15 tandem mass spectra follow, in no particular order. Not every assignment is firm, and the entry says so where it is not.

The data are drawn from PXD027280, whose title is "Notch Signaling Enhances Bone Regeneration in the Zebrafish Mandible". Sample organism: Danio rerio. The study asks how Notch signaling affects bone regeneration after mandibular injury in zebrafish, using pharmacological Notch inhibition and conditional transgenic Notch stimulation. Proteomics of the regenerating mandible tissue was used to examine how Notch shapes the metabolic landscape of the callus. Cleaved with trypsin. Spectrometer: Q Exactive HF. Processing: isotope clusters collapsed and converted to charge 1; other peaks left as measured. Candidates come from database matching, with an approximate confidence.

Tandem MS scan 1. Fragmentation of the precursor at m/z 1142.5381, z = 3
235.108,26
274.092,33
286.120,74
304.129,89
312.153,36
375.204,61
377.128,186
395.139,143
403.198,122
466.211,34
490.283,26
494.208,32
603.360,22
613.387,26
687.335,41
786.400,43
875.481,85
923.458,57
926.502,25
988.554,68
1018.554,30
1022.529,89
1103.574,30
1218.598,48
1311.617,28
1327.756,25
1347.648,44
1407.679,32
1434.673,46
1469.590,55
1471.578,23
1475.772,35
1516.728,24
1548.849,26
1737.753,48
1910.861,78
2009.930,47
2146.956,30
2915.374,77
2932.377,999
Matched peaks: 490.283 -> y_4; 603.360 -> y_5; 875.481 -> y_8; 988.554 -> y_9; 1103.574 -> y_10; 1218.598 -> y_11; 1347.648 -> y_12; 1434.673 -> y_13; 1910.861 -> y_18; 2009.930 -> y_19; 2146.956 -> y_20; 2932.377 -> y_27; 235.108 -> b_2; 395.139 -> b_3; 494.208 -> b_4; 2915.374 -> y_27-NH3; 377.128 -> b_3-H2O; 466.211 -> a_4; 312.153 -> PVD internal
Potential peptides:
- FSC(cam)VPVDFEVVHVNSSSTSEDDISNAIMAIR (prob. 90%)
Theoretical neutral mass: 3424.5915 Da
Order not fixed by the main ion series: F1-S2, P5-V11, N14-T18, S24-A26, M28-R31

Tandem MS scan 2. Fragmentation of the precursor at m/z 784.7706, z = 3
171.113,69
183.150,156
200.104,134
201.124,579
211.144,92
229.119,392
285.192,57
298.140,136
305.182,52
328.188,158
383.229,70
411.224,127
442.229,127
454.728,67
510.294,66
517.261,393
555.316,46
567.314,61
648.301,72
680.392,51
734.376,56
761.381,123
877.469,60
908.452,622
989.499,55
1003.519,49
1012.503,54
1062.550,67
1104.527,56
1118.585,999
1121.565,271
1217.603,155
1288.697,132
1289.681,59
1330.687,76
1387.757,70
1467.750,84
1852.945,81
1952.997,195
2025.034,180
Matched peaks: 908.452 -> y_7; 454.728 -> y_7^2; 1118.585 -> y_9; 1288.697 -> y_11; 1387.757 -> y_12; 200.104 -> b_3; 442.229 -> b_5; 555.316 -> b_6; 1003.519 -> y_8-H2O; 298.140 -> PAE internal; 411.224 -> EIPA internal; 510.294 -> PAEIV internal; 567.314 -> PAEIVG internal
Potential peptides:
- GAAIEIPAEIVGLPLPTFEWTK (prob. 90%)
Theoretical neutral mass: 2351.2777 Da
Order not fixed by the main ion series: G1-A3, I4-E5, P7-I10, G12-L13, P14-L15, P16-K22

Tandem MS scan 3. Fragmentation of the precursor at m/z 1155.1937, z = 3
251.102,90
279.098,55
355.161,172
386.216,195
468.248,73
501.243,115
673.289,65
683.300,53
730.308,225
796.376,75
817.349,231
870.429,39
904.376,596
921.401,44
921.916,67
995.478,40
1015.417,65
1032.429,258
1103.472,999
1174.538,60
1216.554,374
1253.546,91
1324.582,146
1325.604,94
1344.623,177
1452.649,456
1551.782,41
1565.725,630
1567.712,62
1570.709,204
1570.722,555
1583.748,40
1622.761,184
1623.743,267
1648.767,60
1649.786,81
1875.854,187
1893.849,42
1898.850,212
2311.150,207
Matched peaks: 386.216 -> y_4; 501.243 -> y_5; 673.289 -> y_7; 730.308 -> y_8; 817.349 -> y_9; 904.376 -> y_10; 1032.429 -> y_11; 1103.472 -> y_12; 1216.554 -> y_13; 1344.623 -> y_14; 1570.709 -> y_16; 921.401 -> y_19^2; 1898.850 -> y_20; 279.098 -> b_2; 1253.546 -> b_10; 1324.582 -> b_11; 1452.649 -> b_12; 1565.725 -> b_13; 1622.761 -> b_14; 1893.849 -> b_17; 1015.417 -> y_11-NH3; 1875.854 -> b_17-H2O; 251.102 -> a_2; 355.161 -> PEQ internal; 468.248 -> PEQI internal
Potential peptides:
- DYLGDFIEHYAQLGPSSPEQIAQSSGGDDGGPR (prob. 99%)
Theoretical neutral mass: 3462.5600 Da
Order not fixed by the main ion series: D1-Y2, L3-Y10, P15-S17, P18-E19, G27-D28, G30-R33

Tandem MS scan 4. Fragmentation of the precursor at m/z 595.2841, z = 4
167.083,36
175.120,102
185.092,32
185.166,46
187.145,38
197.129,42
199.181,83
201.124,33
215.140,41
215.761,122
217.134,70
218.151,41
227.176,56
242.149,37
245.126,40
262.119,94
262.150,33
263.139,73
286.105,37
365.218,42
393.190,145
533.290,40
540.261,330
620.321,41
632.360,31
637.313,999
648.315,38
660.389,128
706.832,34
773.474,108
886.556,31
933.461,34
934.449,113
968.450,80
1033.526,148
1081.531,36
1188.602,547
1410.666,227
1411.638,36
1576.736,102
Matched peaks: 175.120 -> y_1; 262.150 -> y_2; 393.190 -> y_3; 540.261 -> y_4; 637.313 -> y_5; 262.119 -> b_2; 968.450 -> b_7; 1081.531 -> b_8; 648.315 -> b_10^2; 1410.666 -> b_11; 245.126 -> y_2-NH3; 1576.736 -> b_13-H2O; 167.083 -> PS-H2O internal; 185.092 -> PS internal
Potential peptides:
- FNVFHWHIVDDPSFPFMSR (prob. 99%)
Theoretical neutral mass: 2377.1102 Da
Order not fixed by the main ion series: F1-N2, V3-H7, V9-D10, P12-F14

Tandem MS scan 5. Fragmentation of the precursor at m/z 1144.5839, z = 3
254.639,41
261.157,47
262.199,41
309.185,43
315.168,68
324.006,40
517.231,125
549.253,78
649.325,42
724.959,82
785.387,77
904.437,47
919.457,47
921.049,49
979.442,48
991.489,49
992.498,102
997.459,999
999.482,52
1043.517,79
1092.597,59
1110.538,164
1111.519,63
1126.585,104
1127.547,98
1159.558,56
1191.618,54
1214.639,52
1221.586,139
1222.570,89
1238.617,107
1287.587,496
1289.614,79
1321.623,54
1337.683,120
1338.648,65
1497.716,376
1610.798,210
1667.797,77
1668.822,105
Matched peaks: 549.253 -> y_5; 785.387 -> y_7; 997.459 -> y_9; 1110.538 -> y_10; 1238.617 -> y_11; 1337.683 -> y_12; 517.231 -> b_4; 1043.517 -> b_8; 1287.587 -> b_10; 1497.716 -> b_12; 1610.798 -> b_13; 991.489 -> b_17^2; 979.442 -> y_9-H2O; 1221.586 -> y_11-NH3; 315.168 -> LNS internal
Potential peptides:
- (pyro)-QYLEYLHLDEPIIGLNSLVQIPDHVTEDGK (prob. 90%)
Theoretical neutral mass: 3430.7297 Da
Order not fixed by the main ion series: Q1-E4, Y5-L8, D9-E10, P11-I12, G14-S17, P22-D23, H24-V25, T26-K30

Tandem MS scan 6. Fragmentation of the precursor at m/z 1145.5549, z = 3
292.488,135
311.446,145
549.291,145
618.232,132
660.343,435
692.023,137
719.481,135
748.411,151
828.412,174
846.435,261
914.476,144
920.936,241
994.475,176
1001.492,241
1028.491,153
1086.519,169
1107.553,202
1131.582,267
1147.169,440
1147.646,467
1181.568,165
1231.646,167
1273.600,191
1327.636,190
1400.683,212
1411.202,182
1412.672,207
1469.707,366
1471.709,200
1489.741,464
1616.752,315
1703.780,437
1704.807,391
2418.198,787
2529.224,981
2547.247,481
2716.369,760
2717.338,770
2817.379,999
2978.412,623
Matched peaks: 748.411 -> y_6; 1412.672 -> y_14; 1469.707 -> y_15; 1616.752 -> y_16; 1703.780 -> y_17; 920.936 -> y_18^2; 994.475 -> y_19^2; 1107.553 -> y_21^2; 2418.198 -> y_23; 2716.369 -> y_26; 2817.379 -> y_27; 2529.224 -> y_24-NH3; 1400.683 -> y_27-NH3^2
Potential peptides:
- LTDQC(cam)TGLQGFLIFHSFGGGTGSGFTSLLMER (prob. 90%)
Theoretical neutral mass: 3433.6435 Da
Order not fixed by the main ion series: L1-C5, G7-Q9, G10-F11, G19-T26, S27-R32

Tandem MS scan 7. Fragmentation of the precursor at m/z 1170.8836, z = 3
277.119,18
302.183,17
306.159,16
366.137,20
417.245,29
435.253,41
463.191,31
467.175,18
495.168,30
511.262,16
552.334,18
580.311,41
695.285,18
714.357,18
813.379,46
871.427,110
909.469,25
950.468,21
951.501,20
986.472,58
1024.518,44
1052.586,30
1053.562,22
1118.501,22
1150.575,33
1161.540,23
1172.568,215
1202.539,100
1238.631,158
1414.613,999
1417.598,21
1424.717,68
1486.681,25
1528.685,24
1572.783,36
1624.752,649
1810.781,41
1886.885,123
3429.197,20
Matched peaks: 417.245 -> y_3; 580.311 -> y_4; 871.427 -> y_6; 986.472 -> y_7; 1202.539 -> y_9; 1414.613 -> y_11; 1624.752 -> y_13; 1810.781 -> y_15; 951.501 -> b_9; 1238.631 -> b_11; 1424.717 -> b_12; 1886.885 -> b_16; 277.119 -> FE internal; 495.168 -> SEDY internal
Potential peptides:
- ITGEPKPEVTWWFEGEPLPDSEDYQYIER (prob. 90%)
Theoretical neutral mass: 3509.6303 Da
Order not fixed by the main ion series: I1-V9, T10-W11, F13-E14, G15-E16, P17-L18, P19-D20, S21-E22, Y24-Q25, I27-R29

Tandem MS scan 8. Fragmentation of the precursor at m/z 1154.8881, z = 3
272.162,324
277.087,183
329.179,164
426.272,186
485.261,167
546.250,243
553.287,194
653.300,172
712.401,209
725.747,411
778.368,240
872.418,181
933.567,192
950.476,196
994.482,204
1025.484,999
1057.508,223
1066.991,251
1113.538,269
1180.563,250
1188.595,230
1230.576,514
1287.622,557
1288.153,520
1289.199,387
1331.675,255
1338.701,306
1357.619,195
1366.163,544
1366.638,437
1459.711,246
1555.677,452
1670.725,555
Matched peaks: 712.401 -> y_6; 1555.677 -> y_13; 778.368 -> y_13^2; 1670.725 -> y_14; 1230.576 -> y_21^2; 546.250 -> b_5; 1331.675 -> b_13; 872.418 -> b_9-H2O; 329.179 -> ITN internal
Potential peptides:
- LGVEM(ox)SGSIITNIFNTVDSDNQDHFFSAFLK (prob. 60%)

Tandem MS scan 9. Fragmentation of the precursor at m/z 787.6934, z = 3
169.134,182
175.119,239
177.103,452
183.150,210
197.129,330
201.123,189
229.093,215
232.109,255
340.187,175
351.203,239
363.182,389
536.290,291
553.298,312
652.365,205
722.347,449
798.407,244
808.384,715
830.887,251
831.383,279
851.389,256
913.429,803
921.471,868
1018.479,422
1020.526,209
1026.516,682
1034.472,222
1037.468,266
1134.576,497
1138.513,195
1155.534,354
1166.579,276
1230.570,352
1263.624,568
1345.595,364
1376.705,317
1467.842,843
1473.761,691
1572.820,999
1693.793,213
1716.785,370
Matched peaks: 722.347 -> y_7; 851.389 -> y_8; 1037.468 -> y_9; 1138.513 -> y_10
Potential peptides:
- LADLYTDASC(cam)LTWEGEGFQGK (prob. 90%)
Theoretical neutral mass: 2360.0631 Da
Order not fixed by the main ion series: L1-L11, G15-K21

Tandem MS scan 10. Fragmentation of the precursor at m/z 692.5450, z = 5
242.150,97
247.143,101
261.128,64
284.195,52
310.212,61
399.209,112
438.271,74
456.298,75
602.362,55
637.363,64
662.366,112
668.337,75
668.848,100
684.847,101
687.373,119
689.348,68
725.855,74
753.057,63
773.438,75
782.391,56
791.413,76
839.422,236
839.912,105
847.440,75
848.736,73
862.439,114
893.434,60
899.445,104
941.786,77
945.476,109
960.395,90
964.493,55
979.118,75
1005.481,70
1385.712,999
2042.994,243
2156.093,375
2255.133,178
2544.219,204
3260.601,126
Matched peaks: 399.209 -> y_3; 668.337 -> y_11^2; 725.855 -> y_12^2; 782.391 -> y_13^2; 839.422 -> y_14^2; 964.493 -> y_16^2; 2042.994 -> y_17; 2156.093 -> y_18; 2255.133 -> y_19; 2544.219 -> y_21; 848.736 -> y_21^3; 637.363 -> b_6; 899.445 -> y_15-NH3^2; 310.212 -> PVI internal; 438.271 -> QPVI internal
Potential peptides:
- AQPVIQFMC(cam)EVLDIHNIDEQPRPLTDSHR (prob. 90%)
Theoretical neutral mass: 3457.6871 Da
Order not fixed by the main ion series: A1-Q6, F7-M8, C9-E10, I14-H15, E19-D26, S27-R29

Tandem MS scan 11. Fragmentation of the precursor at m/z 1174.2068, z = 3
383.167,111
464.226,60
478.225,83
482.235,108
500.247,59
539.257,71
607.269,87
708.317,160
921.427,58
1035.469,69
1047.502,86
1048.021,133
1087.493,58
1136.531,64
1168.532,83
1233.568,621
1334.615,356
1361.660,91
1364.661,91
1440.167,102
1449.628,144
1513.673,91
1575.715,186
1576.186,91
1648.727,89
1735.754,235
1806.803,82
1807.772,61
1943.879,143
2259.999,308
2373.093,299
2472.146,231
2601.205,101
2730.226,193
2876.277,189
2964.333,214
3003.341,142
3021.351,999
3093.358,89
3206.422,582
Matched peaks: 478.225 -> y_4; 607.269 -> y_5; 708.317 -> y_6; 921.427 -> y_8; 1035.469 -> y_9; 1136.531 -> y_10; 1233.568 -> y_11; 1334.615 -> y_12; 1449.628 -> y_13; 1648.727 -> y_15; 1735.754 -> y_16; 1806.803 -> y_17; 2259.999 -> y_22; 2373.093 -> y_23; 2472.146 -> y_24; 2601.205 -> y_25; 2730.226 -> y_26; 2964.333 -> y_28; 3021.351 -> y_29; 3206.422 -> y_32; 500.247 -> b_7; 1943.879 -> b_22; 3003.341 -> y_29-H2O; 482.235 -> b_7-H2O; 539.257 -> b_8-H2O; 1513.673 -> b_32-NH3^2; 1168.532 -> precursor-NH3^3
Potential peptides:
- VGGTGGAGSFEEVLSSAAHASAQDTPTNNVTESSER (prob. 99%)
Theoretical neutral mass: 3519.5986 Da
Order not fixed by the main ion series: V1-T4, G5-A7, S9-F10, S15-H19, N29-V30, S33-R36

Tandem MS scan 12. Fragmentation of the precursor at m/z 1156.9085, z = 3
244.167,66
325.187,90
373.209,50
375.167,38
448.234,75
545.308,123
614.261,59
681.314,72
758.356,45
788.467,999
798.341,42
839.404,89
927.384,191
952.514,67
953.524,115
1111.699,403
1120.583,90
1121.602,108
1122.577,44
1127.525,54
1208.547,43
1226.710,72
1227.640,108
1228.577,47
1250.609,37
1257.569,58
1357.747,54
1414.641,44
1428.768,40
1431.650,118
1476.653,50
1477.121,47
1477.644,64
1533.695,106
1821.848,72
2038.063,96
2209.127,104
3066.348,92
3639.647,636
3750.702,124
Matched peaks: 244.167 -> y_2; 788.467 -> y_8; 1111.699 -> y_11; 1226.710 -> y_12; 1357.747 -> y_13; 1428.768 -> y_14; 2038.063 -> y_20; 758.356 -> b_7; 1431.650 -> b_14; 798.341 -> b_8-NH3; 1414.641 -> b_14-NH3; 545.308 -> PPGPPV internal; 614.261 -> PQAAMD internal
Potential peptides:
- VC(cam)AENLAGPGEFSVPTDPQAAMDPILPPGPPVPK (prob. 60%)

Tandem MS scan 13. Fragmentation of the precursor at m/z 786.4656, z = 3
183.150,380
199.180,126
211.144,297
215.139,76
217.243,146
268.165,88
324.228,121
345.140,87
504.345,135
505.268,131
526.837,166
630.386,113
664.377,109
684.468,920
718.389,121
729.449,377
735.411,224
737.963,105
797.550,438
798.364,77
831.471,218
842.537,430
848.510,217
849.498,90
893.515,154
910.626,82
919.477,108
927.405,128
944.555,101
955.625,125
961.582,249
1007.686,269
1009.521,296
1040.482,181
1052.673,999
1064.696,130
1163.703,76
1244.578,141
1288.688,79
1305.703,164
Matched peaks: 630.386 -> y_5; 729.449 -> y_6; 842.537 -> y_7; 955.625 -> y_8; 1052.673 -> y_9; 526.837 -> y_9^2; 664.377 -> b_6; 735.411 -> b_7; 848.510 -> b_8; 961.582 -> b_9; 1305.703 -> b_12; 1163.703 -> y_10-NH3; 718.389 -> b_7-NH3; 831.471 -> b_8-NH3; 944.555 -> b_9-NH3; 1288.688 -> b_12-NH3; 183.150 -> PL-CO internal; 211.144 -> PL internal; 215.139 -> IT internal; 324.228 -> PLI internal; 345.140 -> TDQ internal
Potential peptides:
- QTALHLAIITDQPLIVEQLLK (prob. 90%)
Theoretical neutral mass: 2356.3730 Da
Order not fixed by the main ion series: Q1-L6, T10-Q12, E17-K21

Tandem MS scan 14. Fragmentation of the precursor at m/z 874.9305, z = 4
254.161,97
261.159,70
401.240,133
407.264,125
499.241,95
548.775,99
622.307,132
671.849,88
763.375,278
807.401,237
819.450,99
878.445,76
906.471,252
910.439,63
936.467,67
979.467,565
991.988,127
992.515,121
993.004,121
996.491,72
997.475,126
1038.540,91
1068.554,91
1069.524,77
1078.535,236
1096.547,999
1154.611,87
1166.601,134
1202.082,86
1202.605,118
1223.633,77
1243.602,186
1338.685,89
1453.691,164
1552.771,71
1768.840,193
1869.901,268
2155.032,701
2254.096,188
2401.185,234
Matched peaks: 407.264 -> y_3; 819.450 -> y_6; 1338.685 -> y_10; 1453.691 -> y_11; 1552.771 -> y_12; 1768.840 -> y_14; 1869.901 -> y_15; 991.988 -> y_16^2; 2155.032 -> y_18; 2254.096 -> y_19; 2401.185 -> y_20; 254.161 -> b_2; 763.375 -> b_7; 910.439 -> b_8; 997.475 -> b_9; 499.241 -> b_9^2; 1096.547 -> b_10; 548.775 -> b_10^2; 1243.602 -> b_11; 622.307 -> b_11^2; 671.849 -> b_12^2; 979.467 -> b_9-H2O; 1078.535 -> b_10-H2O; 261.159 -> FL internal
Potential peptides:
- RPEPGPEFSVFVGDLTSEVDDYQLHQFFLK (prob. 99%)
Theoretical neutral mass: 3495.6987 Da
Order not fixed by the main ion series: R1-P2, E3-E7, G13-D14, S17-E18, D21-L24, H25-F27, F28-K30

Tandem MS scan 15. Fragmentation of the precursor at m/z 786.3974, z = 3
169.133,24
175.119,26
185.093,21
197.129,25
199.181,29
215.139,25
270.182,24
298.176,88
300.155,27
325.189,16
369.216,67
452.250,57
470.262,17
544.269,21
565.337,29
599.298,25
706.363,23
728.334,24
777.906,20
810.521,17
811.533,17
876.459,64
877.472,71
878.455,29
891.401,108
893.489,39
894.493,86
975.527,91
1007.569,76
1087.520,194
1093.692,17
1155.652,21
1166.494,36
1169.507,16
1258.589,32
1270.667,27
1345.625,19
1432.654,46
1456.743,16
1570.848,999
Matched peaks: 175.119 -> y_1; 599.298 -> y_4; 300.155 -> y_4^2; 728.334 -> y_5; 891.401 -> y_6; 1087.520 -> y_8; 544.269 -> y_8^2; 1258.589 -> y_10; 1345.625 -> y_11; 1432.654 -> y_12; 185.093 -> b_2; 298.176 -> b_3; 369.216 -> b_4; 470.262 -> b_5; 1270.667 -> b_13; 452.250 -> b_5-H2O; 565.337 -> b_6-H2O; 270.182 -> a_3
Potential peptides:
- (ac)-AALATLTQLSSGNPVYENFYR (prob. 99%)
Theoretical neutral mass: 2356.1699 Da
Order not fixed by the main ion series: A1-A2, L6-L9, G12-N13, P14-V15, N18-Y20